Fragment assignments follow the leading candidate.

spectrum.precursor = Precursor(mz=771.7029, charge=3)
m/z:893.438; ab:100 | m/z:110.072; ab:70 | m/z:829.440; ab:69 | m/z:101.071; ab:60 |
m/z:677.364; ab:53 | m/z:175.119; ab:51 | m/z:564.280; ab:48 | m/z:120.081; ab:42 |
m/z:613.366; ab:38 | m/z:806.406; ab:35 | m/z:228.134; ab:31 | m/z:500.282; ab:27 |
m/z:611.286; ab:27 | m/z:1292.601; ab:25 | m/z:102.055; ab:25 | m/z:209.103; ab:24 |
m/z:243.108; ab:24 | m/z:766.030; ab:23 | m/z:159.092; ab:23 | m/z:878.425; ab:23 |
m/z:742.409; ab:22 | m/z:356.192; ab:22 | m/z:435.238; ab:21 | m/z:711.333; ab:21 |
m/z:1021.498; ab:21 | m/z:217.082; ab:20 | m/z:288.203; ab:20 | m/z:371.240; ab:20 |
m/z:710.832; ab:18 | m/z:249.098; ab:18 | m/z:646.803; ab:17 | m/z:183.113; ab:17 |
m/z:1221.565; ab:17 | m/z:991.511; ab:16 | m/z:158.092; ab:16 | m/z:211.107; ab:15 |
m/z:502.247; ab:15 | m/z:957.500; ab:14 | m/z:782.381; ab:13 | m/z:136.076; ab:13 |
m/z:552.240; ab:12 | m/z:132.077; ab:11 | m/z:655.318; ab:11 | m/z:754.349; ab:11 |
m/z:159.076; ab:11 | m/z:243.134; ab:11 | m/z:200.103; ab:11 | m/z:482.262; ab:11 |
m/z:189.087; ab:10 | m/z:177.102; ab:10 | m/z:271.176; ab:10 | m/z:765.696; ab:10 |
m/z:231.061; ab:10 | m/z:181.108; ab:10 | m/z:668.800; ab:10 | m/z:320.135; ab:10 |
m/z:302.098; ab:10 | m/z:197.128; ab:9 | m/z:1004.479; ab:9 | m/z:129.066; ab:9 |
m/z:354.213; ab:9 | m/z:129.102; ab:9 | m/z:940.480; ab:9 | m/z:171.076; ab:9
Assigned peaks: 175.119 [y_1] | 288.203 [y_2] | 435.238 [y_3] | 564.280 [y_4] | 677.364 [y_5] | 806.406 [y_6] | 893.438 [y_7] | 1021.498 [y_8] | 228.134 [b_2] | 356.192 [b_3] | 878.425 [b_7] | 991.511 [b_8] | 1221.565 [b_10] | 611.286 [b_10²⁺] | 1292.601 [b_11] | 646.803 [b_11²⁺] | 710.832 [b_12²⁺] | 754.349 [b_13²⁺] | 158.092 [y_1-NH3] | 271.176 [y_2-NH3] | 371.240 [y_3-CH4SO] | 500.282 [y_4-CH4SO] | 613.366 [y_5-CH4SO] | 742.409 [y_6-CH4SO] | 829.440 [y_7-CH4SO] | 957.500 [y_8-CH4SO] | 1004.479 [y_8-NH3] | 502.247 [y_8-H2O²⁺] | 211.107 [b_2-NH3] | 765.696 [p-H2O³⁺] | 766.030 [p-NH3³⁺] | 181.108 [internal HA-CO] | 189.087 [internal SE-CO] | 200.103 [internal AQ] | 209.103 [internal HA] | 217.082 [internal SE] | 231.061 [internal DD] | 243.108 [internal NQ] | 243.134 [internal EL] | 302.098 [internal DDA] | 101.071 [immonium Q] | 102.055 [immonium E] | 110.072 [immonium H] | 159.092 [immonium W] | 711.333 [b_12²⁺ iso1]
First choice: INQWQHAIDDAQSELEM(ox)LR, probability 0.99
PTMs: oxidation on M17
Calculated mass: 2312.0855 Da
Intensity explained: 83%
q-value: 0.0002
Source protein: BMA-IFB-1, isoform b (bma-ifb-1, A0A0J9XVJ6)
Location: 186-204
Residues the ladder does not order: I1-N2, W4-A7

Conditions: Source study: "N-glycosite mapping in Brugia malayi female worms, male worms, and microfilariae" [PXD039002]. Origin (species): Brugia malayi. Sample conditions: material: whole worms; time: adult male; treatment: PNGase F deglycosylation in 18O water; extract: total tryptic peptides (no enrichment). Enzyme used for proteolysis: trypsin. Measured on Q Exactive.